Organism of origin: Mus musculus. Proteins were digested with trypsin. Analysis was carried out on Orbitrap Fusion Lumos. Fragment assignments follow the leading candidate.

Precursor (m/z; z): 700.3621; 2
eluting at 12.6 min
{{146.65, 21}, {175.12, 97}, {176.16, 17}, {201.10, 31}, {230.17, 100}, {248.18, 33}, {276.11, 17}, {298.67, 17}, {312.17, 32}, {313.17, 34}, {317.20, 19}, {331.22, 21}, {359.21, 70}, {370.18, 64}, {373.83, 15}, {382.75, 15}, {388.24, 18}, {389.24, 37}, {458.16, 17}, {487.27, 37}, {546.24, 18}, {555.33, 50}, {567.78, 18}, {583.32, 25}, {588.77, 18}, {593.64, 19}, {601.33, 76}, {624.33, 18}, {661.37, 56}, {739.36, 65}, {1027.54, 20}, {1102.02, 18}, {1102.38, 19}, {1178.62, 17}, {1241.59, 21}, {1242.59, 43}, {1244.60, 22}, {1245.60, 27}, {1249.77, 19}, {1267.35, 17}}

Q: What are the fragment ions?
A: 175.12 -> y1 +R; 661.37 -> y6; 359.21 -> b1 +[+229.1629]-E; 487.27 -> b2 +Q; 624.33 -> b3 +H; 739.36 -> b4 +D; 331.22 -> a1; 230.17 -> cleaved tag

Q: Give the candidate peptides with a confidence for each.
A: [+229.1629]-EQHDVTNATR (98%)

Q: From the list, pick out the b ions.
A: b1, b2, b3 and b4.

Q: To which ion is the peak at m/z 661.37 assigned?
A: Peak at m/z 661.37, assigned y6: the last 6 residues (VTNATR), charge 1+.